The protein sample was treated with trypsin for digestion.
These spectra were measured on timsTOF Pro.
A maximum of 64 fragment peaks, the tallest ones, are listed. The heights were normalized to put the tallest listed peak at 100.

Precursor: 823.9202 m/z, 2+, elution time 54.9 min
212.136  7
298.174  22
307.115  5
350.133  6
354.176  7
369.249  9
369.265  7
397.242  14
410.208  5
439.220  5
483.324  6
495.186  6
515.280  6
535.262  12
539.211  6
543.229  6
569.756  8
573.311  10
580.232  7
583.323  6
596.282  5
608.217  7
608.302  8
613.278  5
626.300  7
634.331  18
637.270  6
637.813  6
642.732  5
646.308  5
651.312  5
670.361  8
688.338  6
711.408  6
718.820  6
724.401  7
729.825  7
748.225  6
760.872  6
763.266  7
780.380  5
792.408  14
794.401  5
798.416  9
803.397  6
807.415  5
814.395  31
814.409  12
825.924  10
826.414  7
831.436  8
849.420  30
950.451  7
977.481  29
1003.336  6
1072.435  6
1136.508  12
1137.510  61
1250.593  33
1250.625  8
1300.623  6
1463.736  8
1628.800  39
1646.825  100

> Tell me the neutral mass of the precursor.
Neutral mass = 2 × (m/z − 1.00728) = 1645.826 Da.

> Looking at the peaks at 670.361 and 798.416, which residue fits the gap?
Delta = 128.055; match: glutamine (Q) (residue mass 128.059).

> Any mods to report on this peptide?
Yes. The peptide carries the following: carbamidomethylation on C6 and carbamidomethylation on C12.

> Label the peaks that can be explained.
535.26: y4 | 634.33: y5 +V | 792.41: y7 +SA | 849.42: y8 +G | 977.48: y9 +Q | 1137.51: y10 +C(cam) | 1250.59: y11 +I | 298.17: b3 +SPL | 397.24: b4 +V | 670.36: b6 +IC(cam) | 798.42: b7 +Q | 688.34: y6-NH3 | 369.25: a4 | 1646.83: precursor | 583.32: internal PLVIC(cam)

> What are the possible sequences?
SPLVIC(cam)QGSAVC(cam)ISR [99%]

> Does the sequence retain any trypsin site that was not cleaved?
The peptide contains none.

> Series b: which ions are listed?
b3, b4, b6 and b7.

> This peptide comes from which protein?
Low-density lipoprotein receptor-related protein 2-like isoform X1 (LOC113079526, A0A6P6NGL9, Carassius auratus), residues 458 to 472 (other genes whose proteins hold it: 1).